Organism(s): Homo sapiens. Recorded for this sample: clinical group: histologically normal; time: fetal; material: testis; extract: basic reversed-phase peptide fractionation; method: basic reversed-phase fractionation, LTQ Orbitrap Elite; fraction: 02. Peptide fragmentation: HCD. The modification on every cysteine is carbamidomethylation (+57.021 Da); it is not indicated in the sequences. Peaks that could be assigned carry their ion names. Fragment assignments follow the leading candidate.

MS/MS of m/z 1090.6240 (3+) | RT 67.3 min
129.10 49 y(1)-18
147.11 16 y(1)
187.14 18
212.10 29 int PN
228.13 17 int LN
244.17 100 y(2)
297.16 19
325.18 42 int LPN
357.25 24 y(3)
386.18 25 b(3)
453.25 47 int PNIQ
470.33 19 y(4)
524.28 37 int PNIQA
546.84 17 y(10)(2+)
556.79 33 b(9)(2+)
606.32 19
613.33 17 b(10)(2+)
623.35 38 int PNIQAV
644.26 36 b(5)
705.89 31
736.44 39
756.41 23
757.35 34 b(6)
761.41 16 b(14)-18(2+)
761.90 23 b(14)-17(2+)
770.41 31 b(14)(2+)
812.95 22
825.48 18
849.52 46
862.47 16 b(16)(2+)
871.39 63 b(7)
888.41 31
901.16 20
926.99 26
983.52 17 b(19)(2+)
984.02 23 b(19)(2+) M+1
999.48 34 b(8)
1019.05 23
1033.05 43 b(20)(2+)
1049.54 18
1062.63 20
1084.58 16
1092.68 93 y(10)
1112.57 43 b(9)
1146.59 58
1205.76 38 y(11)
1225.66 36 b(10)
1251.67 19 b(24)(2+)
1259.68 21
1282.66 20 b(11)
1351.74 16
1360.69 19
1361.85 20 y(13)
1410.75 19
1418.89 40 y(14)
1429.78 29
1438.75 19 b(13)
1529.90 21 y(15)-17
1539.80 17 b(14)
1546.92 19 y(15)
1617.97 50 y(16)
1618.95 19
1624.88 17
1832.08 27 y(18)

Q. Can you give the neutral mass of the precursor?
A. In daltons, 3268.850, from (m/z − 1.00728) × 3.

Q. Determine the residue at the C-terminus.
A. It is lysine (K).

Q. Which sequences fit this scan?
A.
  RNDEELNKLLGGVTIAQGGVLPNIQAVLLPK (prob. 0.99)

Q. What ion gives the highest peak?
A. m/z 244.17 is y(2): the last 2 residues (PK), charge 1+.

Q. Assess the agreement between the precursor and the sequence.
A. The expected m/z is 1090.6242, making the error -0.2 ppm.

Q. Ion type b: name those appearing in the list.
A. b3, b5, b6, b7, b8, b9, b10, b11, b13, b14, b16, b19, b20 and b24.